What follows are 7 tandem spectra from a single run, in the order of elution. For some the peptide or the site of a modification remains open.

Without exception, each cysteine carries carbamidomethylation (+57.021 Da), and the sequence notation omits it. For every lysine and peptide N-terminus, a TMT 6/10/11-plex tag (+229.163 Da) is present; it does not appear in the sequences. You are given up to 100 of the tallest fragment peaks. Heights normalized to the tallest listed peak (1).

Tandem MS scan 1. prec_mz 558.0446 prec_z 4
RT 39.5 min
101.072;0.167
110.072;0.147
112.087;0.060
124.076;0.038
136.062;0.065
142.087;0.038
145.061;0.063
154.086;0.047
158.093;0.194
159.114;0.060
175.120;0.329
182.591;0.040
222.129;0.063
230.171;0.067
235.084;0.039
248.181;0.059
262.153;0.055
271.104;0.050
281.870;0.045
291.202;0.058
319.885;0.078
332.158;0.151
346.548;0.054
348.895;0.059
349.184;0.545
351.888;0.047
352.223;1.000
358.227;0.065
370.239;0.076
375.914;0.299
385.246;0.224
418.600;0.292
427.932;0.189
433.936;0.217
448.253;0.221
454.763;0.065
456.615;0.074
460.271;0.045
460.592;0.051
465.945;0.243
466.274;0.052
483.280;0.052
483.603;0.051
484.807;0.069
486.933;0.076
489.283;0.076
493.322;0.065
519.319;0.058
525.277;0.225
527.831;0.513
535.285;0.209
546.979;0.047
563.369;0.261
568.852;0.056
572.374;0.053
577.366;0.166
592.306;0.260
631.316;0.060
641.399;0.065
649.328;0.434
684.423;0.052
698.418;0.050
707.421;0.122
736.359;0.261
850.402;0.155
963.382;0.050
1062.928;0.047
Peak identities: 175.120 y1 +R | 262.153 y2 +S | 349.184 y3 +S | 448.253 y4 +V | 535.285 y5 +S | 592.306 y6 +G | 649.328 y7 +G | 736.359 y8 +S | 850.402 y9 +N | 291.202 b3+++ +KRQ | 493.322 b4++ +N | 460.592 b7+++ +S(+79.97)VQ | 158.093 y1-NH3 | 332.158 y3-NH3 | 631.316 y7-H2O | 484.807 b4-NH3++ | 527.831 b5-H3PO4++ | 577.366 b6-H3PO4++ | 641.399 b7-H3PO4++ | 698.418 b8-H3PO4++ | 145.061 int(SG) | 101.072 imm(Q) | 112.087 imm(R-NH3) | 230.171 cleaved tag
Peptide: KRQNS(+79.97)VQNSGGSVSSR
Estimated confidence: firm

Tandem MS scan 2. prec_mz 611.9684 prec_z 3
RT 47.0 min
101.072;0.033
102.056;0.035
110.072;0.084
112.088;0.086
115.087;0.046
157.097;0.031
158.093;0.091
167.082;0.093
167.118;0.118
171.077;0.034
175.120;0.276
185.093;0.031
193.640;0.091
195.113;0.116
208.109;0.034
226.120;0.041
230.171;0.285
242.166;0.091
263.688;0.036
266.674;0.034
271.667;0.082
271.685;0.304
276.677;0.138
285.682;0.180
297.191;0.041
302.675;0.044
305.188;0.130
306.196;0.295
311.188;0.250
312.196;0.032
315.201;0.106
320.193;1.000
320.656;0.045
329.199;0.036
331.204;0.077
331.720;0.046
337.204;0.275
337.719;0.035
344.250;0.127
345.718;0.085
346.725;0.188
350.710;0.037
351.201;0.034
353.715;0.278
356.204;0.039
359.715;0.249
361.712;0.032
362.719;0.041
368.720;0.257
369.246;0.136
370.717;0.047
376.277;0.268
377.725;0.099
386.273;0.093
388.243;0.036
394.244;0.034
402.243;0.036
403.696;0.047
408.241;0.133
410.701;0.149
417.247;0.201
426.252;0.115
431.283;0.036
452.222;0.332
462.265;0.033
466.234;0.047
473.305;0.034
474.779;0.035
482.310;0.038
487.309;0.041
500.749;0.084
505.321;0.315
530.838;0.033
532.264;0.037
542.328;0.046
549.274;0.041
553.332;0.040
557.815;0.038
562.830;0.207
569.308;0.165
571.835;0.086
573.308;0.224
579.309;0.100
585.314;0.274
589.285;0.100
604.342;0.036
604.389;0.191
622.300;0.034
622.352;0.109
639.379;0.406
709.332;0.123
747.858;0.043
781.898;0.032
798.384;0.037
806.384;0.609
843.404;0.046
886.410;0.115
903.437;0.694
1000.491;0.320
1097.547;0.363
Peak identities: 175.120 y1 +R | 462.265 y4 +SSL | 622.300 y5 +C | 709.332 y6 +S | 806.384 y7 +P | 403.696 y7++ | 903.437 y8 +P | 452.222 y8++ | 1000.491 y9 +P | 500.749 y9++ | 1097.547 y10 +P | 549.274 y10++ | 386.273 b1 +R | 193.640 b1++ | 242.166 b2++ +P | 285.682 b3++ +S | 466.234 b6++ +S(+79.97)PP | 158.093 y1-NH3 | 886.410 y8-NH3 | 553.332 b3-NH3 | 276.677 b3-H2O++ | 639.379 b4-H3PO4 | 320.193 b4-H3PO4++ | 368.720 b5-H3PO4++ | 417.247 b6-H3PO4++ | 557.815 b9-H3PO4++ | 579.309 precursor-H3PO4+++ | 157.097 int(PS-CO) | 167.082 int(PS-H2O) | 167.118 int(PP-CO) | 185.093 int(PS) | 195.113 int(PP) | 112.088 imm(R-NH3) | 230.171 cleaved tag
Peptide: RPSS(+79.97)PPPPSCSSLR
Estimated confidence: good

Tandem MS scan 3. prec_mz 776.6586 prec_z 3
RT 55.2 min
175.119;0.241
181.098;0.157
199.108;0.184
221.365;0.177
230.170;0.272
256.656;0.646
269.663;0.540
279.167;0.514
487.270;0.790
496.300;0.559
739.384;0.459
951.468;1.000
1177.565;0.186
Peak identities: 175.119 y1 +R | 496.300 y4 +AHI | 739.384 y6 +NE | 951.468 y8 +PD | 1177.565 y10 +PE | 487.270 b3-H3PO4 | 230.170 cleaved tag
Peptide: STS(+79.97)PCQT(+79.97)PEPDNEAHIR
Estimated confidence: fair
Also possible: ST(+79.97)SPCQT(+79.97)PEPDNEAHIR, speculative; S(+79.97)TSPCQT(+79.97)PEPDNEAHIR, speculative

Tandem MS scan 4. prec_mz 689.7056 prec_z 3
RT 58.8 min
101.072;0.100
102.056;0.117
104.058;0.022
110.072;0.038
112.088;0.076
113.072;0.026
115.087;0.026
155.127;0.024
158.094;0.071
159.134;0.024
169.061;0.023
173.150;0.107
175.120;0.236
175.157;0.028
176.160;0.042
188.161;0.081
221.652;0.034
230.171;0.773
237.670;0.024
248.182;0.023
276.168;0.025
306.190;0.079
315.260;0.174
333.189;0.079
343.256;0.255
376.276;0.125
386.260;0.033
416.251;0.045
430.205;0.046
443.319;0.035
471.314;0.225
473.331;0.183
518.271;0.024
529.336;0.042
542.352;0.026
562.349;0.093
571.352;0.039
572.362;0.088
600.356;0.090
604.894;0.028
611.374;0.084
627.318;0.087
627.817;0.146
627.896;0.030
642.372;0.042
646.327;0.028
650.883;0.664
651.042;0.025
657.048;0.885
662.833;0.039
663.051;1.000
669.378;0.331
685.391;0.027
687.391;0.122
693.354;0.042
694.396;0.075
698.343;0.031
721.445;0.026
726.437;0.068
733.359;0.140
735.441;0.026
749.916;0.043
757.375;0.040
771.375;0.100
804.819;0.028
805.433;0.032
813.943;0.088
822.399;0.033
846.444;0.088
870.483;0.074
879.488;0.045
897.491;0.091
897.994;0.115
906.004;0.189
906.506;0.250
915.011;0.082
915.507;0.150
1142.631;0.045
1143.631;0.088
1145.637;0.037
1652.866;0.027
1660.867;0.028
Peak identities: 175.120 y1 +R | 276.168 y2 +T | 333.189 y3 +G | 518.271 y5 +AN | 646.327 y6 +Q | 733.359 y7 +S | 846.444 y8 +L | 650.883 y10++ +PK | 343.256 b1 +L | 471.314 b2 +Q | 600.356 b3 +E | 158.094 y1-NH3 | 430.205 y4-NH3 | 642.372 y10-NH3++ | 685.391 y11-H3PO4++ | 749.916 y12-H3PO4++ | 813.943 y13-H3PO4++ | 669.378 b4-H3PO4 | 562.349 b6-H3PO4++ | 726.437 b9-H3PO4++ | 315.260 a1 | 443.319 a2 | 572.362 a3 | 657.048 precursor-H3PO4+++ | 101.072 imm(Q) | 102.056 imm(E) | 112.088 imm(R-NH3) | 230.171 cleaved tag
Peptide: LQES(+79.97)PKLSQANGTR
Estimated confidence: firm

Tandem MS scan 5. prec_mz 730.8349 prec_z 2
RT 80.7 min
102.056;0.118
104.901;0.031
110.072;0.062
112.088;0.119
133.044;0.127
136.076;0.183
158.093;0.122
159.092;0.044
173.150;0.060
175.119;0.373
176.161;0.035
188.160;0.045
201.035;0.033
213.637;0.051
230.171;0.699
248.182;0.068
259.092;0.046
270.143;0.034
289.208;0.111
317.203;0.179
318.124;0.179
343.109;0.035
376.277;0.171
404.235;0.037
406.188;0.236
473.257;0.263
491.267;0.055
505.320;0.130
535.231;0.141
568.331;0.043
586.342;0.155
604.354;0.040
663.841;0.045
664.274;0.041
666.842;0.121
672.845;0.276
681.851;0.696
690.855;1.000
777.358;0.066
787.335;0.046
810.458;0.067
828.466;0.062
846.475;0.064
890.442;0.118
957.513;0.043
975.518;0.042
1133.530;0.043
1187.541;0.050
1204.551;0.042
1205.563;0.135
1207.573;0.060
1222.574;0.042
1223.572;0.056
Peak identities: 175.119 y1 +R | 406.188 y3 +AC | 535.231 y4 +E | 664.274 y5 +E | 777.358 y6 +L | 890.442 y7 +I | 317.203 b1 +S | 404.235 b2 +S | 158.093 y1-NH3 | 318.124 y2-NH3 | 473.257 b3-H3PO4 | 586.342 b4-H3PO4 | 828.466 b6-H3PO4 | 957.513 b7-H3PO4 | 289.208 a1 | 681.851 precursor-H3PO4++ | 102.056 imm(E) | 112.088 imm(R-NH3) | 133.044 imm(C(cam)) | 230.171 cleaved tag
Peptide: SSS(+79.97)ILEEACR
Estimated confidence: firm

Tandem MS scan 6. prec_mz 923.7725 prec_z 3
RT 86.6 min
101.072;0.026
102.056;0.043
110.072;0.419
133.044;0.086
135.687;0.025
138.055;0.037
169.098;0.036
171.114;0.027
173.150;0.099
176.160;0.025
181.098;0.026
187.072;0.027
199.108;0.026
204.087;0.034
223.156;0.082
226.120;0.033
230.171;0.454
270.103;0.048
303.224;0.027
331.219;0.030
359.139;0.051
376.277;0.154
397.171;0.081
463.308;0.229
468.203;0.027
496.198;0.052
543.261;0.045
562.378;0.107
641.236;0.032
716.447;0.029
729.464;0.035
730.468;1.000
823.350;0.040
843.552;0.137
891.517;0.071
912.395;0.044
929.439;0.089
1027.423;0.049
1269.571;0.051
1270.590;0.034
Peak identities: 376.277 y1 +K | 463.308 y2 +S | 562.378 y3 +V | 730.468 y5 +PA | 843.552 y6 +L | 397.171 b1 +S(+79.97) | 641.236 b3 +ED | 912.395 b6 +SLA | 1027.423 b7 +D | 223.156 y2-H2O++ | 543.261 b3-H3PO4 | 823.350 b5-H2O | 169.098 int(PA) | 171.114 int(AV) | 181.098 int(PT-H2O) | 187.072 int(AD) | 199.108 int(PT) | 359.139 int(PTC) | 496.198 int(PTCH) | 101.072 imm(Q) | 102.056 imm(E) | 110.072 imm(H) | 133.044 imm(C(cam)) | 230.171 cleaved tag
Peptide: S(+79.97)EDSLADQM(+15.99)EPTCHLPAVSK
Estimated confidence: good

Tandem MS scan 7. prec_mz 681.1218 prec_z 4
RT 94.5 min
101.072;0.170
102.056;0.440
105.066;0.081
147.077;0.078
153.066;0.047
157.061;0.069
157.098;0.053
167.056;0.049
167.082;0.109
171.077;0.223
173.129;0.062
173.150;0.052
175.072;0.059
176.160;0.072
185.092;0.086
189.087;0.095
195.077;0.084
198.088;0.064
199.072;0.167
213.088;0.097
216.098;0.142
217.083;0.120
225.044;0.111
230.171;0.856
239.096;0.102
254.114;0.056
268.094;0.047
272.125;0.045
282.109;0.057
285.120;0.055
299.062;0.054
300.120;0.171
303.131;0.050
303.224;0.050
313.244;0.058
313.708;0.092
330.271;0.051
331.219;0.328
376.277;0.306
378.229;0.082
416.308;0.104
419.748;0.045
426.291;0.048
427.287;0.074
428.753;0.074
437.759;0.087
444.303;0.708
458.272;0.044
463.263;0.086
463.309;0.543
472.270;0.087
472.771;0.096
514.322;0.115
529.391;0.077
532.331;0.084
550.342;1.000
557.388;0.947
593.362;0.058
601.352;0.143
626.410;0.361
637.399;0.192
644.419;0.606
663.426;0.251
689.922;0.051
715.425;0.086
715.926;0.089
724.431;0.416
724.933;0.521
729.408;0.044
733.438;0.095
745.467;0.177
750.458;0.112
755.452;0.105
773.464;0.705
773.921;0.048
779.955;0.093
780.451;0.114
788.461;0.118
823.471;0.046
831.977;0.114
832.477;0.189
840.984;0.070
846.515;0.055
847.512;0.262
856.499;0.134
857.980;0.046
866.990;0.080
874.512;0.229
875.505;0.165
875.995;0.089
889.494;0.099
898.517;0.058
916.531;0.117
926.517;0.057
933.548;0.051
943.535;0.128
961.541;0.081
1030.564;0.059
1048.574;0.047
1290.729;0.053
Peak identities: 376.277 y1 +K | 463.309 y2 +S | 550.342 y3 +S | 663.426 y4 +L | 750.458 y5 +S | 847.512 y6 +P | 331.219 b1 +T | 444.303 b2 +L | 557.388 b3 +L | 644.419 b4 +S | 773.464 b5 +E | 874.512 b6 +T | 961.541 b7 +S | 1048.574 b8 +S | 532.331 y3-H2O | 733.438 y5-NH3 | 916.531 y7-H3PO4 | 637.399 y8-H3PO4++ | 724.431 y10-H3PO4++ | 788.461 y11-H3PO4++ | 831.977 y12-H3PO4++ | 426.291 b2-H2O | 626.410 b4-H2O | 755.452 b5-H2O | 856.499 b6-H2O | 943.535 b7-H2O | 1030.564 b8-H2O | 303.224 a1 | 416.308 a2 | 529.391 a3 | 745.467 a5 | 846.515 a6 | 933.548 a7 | 147.077 int(SS-CO) | 157.061 int(SS-H2O) | 157.098 int(PS-CO) | 167.082 int(PS-H2O) | 171.077 int(TS-H2O) | 175.072 int(SS) | 185.092 int(PS) | 189.087 int(TS) | 198.088 int(SQ-H2O) | 199.072 int(SE-H2O) | 216.098 int(SQ) | 217.083 int(SE) | 285.120 int(SSQ-H2O) | 303.131 int(SSQ) | 101.072 imm(Q) | 102.056 imm(E) | 230.171 cleaved tag | 724.933 y10-H3PO4++ M+1 | 832.477 y12-H3PO4++ M+1
Peptide: TLLSETSSQSSKS(+79.97)PSLSSK
Estimated confidence: good
Also possible: TLLSETSSQS(+79.97)SKSPSLSSK, speculative

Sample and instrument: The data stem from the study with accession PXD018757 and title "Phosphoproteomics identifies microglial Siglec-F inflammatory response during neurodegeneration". Organism(s): Mus musculus. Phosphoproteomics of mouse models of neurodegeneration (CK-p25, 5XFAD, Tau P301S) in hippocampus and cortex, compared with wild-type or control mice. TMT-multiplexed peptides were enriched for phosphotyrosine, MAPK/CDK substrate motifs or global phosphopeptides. Sample details: method: TMT labelled, phosphopeptide enrichment, LC-MS/MS. Cleavage enzyme: trypsin. The spectra were recorded with HCD fragmentation.